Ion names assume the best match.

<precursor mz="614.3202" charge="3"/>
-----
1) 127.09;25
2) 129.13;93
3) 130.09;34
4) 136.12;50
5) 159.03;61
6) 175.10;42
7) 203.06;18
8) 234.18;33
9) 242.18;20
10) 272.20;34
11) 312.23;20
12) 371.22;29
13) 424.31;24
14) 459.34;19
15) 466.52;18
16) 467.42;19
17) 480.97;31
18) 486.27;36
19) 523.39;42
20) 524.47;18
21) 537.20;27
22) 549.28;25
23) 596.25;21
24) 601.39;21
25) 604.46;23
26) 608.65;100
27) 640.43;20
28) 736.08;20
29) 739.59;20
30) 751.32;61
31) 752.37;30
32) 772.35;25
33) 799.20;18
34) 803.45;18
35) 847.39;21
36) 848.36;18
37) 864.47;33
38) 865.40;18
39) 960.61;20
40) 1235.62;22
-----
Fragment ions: 234.18 y2 +SK | 549.28 y4 +WE | 751.32 y6 +SD | 736.08 y12^2 | 242.18 b2 +QI | 371.22 b3 +E | 129.13 y1-H2O | 864.47 y7 or b7 | 608.65 p-H2O^3 | 159.03 immonium W | 752.37 y6 13C
Best hit: QIEHLKDLISDWESK
Confidence in the match: 0.99
PTMs: none; Intensity explained: 41%; Backbone bonds with an ion: 5 of 14; Protein's organism: Mus musculus; Stretches of unproven order: Q1-I2, H4-I9, S10-D11, W12-E13, S14-K15

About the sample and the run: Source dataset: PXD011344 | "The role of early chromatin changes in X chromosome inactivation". Sample origin: Mus musculus. The sample: strain: TX1072 female embryonic stem cell line or derived clone; material: embryonic stem cell nuclear extract; extract: anti-FLAG immunoprecipitation, on-bead digest. Digestion: trypsin. Fragmentation was carried out by HCD, with Orbitrap Fusion as the instrument. Fragment m/z values are accurate only to about 0.5.